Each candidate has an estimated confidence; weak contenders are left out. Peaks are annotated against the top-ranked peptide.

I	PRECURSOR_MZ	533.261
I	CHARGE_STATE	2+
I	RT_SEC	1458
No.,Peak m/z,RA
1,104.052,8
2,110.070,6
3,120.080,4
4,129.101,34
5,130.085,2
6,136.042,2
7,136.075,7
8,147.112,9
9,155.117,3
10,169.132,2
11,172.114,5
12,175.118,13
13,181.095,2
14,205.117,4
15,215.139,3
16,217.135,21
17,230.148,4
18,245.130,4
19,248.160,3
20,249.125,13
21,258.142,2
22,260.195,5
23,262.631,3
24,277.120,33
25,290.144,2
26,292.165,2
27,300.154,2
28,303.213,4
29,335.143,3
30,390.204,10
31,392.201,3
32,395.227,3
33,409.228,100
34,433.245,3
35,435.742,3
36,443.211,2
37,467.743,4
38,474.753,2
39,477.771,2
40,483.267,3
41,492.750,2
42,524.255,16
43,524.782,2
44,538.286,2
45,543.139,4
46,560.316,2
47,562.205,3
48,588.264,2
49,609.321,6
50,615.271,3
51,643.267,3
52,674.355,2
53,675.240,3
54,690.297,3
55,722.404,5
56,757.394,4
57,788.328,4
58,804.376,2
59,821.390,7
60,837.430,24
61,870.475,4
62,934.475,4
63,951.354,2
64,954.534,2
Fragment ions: 104.052 [imm. M] | 110.070 [imm. H] | 136.075 [imm. Y] | 217.135 [a2] | 245.130 [b2] | 260.195 [y2] | 435.742 [y7-CH4SO++] | 467.743 [y7++] | 524.255 [precursor-H2O++] | 560.316 [y4] | 562.205 [int M[+15.9949]NHY] | 615.271 [a5] | 643.267 [b5] | 674.355 [y5] | 757.394 [y6-CH4SO] | 821.390 [y6] | 870.475 [y7-CH4SO] | 934.475 [y7]
Ranked matches: {"MLM[+15.9949]NHYKL": "secure, 99%"}
Modifications: oxidation on M3 | Monoisotopic mass: 1064.5147 Da | Backbone bonds with an ion: 6 of 7 | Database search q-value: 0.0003 | Protein match: Short-chain dehydrogenase/reductase SDR (Fjoh_4568, A5FB47) | Residues: 260-267 | Precursor neutral mass: 1064.507 Da

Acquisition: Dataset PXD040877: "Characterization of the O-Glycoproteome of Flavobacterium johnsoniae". The sample is from Flavobacterium johnsoniae UW101. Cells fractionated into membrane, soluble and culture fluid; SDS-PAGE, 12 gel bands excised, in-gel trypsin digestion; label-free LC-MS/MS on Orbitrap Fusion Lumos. Conditions of this sample: strain: UW101; material: soluble fraction; extract: SDS-PAGE gel bands, trypsin digest. The peptides come from proteins digested with trypsin. Spectra were acquired on Orbitrap Fusion Lumos.